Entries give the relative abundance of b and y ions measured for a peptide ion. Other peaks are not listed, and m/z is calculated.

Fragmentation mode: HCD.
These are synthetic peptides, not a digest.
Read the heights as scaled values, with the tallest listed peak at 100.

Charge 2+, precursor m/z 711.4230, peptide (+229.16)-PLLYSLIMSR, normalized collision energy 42
(553.391, 100) b3 / (440.307, 72) b2 / (175.119, 56) y1 / (803.486, 43) b5 / (716.454, 27) b4 / (916.570, 21) b6
(869.455, 15) y7 / (393.191, 13) y3 / (706.392, 12) y6 / (262.151, 11) y2 / (982.539, 10) y8 / (506.276, 8) y4
(619.360, 8) y5 / (1029.655, 7) b7 / (1095.623, 7) y9 / (327.223, 4) b1

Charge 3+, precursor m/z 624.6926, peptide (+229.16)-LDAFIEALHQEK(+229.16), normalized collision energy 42
(676.387, 100) b4 / (633.377, 67) y3 / (505.318, 59) y2 / (529.318, 49) b3 / (376.276, 48) y1 / (918.513, 48) b6
(458.281, 44) b2 / (789.471, 39) b5 / (989.551, 34) b7 / (385.722, 28) y4^2+ / (770.436, 21) y4 / (343.254, 12) b1
(1102.635, 7) b8 / (883.520, 4) y5 / (954.557, 2) y6 / (1083.600, 2) y7 / (317.192, 1) y3^2+ / (442.264, 1) y5^2+
(477.782, 1) y6^2+ / (684.380, 1) b10^2+

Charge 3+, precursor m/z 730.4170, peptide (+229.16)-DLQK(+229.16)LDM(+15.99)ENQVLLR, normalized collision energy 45
(586.358, 100) b6^2+ / (175.119, 78) y1 / (345.197, 77) b1 / (458.281, 34) b2 / (472.302, 34) b4^2+ / (742.457, 21) y6
(528.845, 16) b5^2+ / (871.500, 14) y7 / (288.203, 10) y2 / (401.287, 10) y3 / (500.355, 8) y4 / (628.414, 8) y5
(943.598, 4) b4 / (781.418, 3) b9^2+ / (1171.709, 3) b6 / (659.876, 2) b7^2+ / (724.397, 2) b8^2+

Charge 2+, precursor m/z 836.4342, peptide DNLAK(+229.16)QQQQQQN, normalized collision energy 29
(771.456, 100) b5 / (1155.632, 91) b8 / (899.515, 82) b6 / (1283.691, 78) b9 / (1027.573, 74) b7 / (770.407, 61) b11^2+
(706.378, 50) b10^2+ / (230.077, 45) b2 / (261.119, 40) y2 / (343.161, 39) b3 / (642.349, 36) b9^2+ / (1411.749, 30) b10
(389.178, 29) y3 / (1258.670, 28) y8 / (578.320, 23) b8^2+ / (517.237, 18) y4 / (133.061, 12) y1

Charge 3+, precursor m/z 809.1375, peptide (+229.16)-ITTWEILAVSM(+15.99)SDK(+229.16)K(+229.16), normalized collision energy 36
(367.270, 100) y2^2+ / (860.472, 90) b5 / (343.254, 59) b1 / (973.556, 52) b6 / (376.276, 51) y1 / (545.350, 29) b3
(731.429, 27) b4 / (733.534, 26) y2 / (1086.640, 26) b7 / (1157.677, 24) b8 / (444.302, 21) b2 / (468.300, 16) y4^2+
(935.593, 15) y4 / (424.784, 13) y3^2+ / (1169.660, 8) y6 / (1256.745, 8) b9 / (585.334, 7) y6^2+ / (848.561, 7) y3
(726.928, 6) y9^2+ / (1042.079, 6) y14^2+ / (783.470, 5) y10^2+ / (634.868, 4) y7^2+ / (670.386, 4) y8^2+ / (1339.766, 4) y8

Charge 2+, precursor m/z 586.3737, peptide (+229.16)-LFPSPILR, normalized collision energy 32
(587.375, 100) b3 / (682.425, 24) y6 / (829.493, 23) y7 / (175.119, 21) y1 / (343.254, 19) b1 / (490.323, 18) b2
(884.544, 15) b6 / (674.407, 12) b4 / (997.628, 10) b7 / (288.203, 2) y2 / (498.340, 2) y4 / (585.372, 2) y5

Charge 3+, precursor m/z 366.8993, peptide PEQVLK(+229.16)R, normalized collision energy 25
(501.319, 100) y6^2+ / (436.798, 56) y5^2+ / (372.768, 12) y4^2+ / (175.119, 9) y1 / (227.103, 8) b2 / (323.234, 4) y3^2+
(355.161, 3) b3 / (266.692, 2) y2^2+

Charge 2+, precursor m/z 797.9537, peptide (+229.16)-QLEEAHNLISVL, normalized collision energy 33
(526.272, 100) b7^2+ / (582.814, 87) b8^2+ / (639.356, 29) b9^2+ / (469.251, 22) b6^2+ / (682.872, 14) b10^2+ / (800.435, 10) b5
(729.398, 5) b4 / (937.494, 5) b6 / (732.406, 4) b11^2+ / (600.355, 2) b3 / (1051.537, 1) b7 / (1164.621, 1) b8

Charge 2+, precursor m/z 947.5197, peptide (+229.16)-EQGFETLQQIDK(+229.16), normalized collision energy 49
(359.213, 100) b1 / (376.276, 82) y1 / (487.271, 49) b2 / (544.293, 47) b3 / (820.404, 39) b5 / (691.361, 30) b4
(921.452, 19) b6 / (491.303, 18) y2 / (604.387, 7) y3 / (1034.536, 5) b7 / (1162.594, 4) b8 / (732.445, 3) y4

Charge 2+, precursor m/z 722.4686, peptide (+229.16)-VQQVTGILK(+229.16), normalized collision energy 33
(329.239, 100) b1 / (376.276, 81) y1 / (760.513, 79) y5 / (585.356, 65) b3 / (489.360, 58) y2 / (684.424, 57) b4
(457.297, 56) b2 / (659.465, 46) y4 / (1115.699, 36) y8 / (859.581, 34) y6 / (955.577, 31) b7 / (785.472, 25) b5
(842.493, 24) b6 / (1068.661, 21) b8 / (987.640, 18) y7 / (330.236, 13) y4^2+ / (602.444, 13) y3 / (558.353, 5) y8^2+
(430.294, 2) y6^2+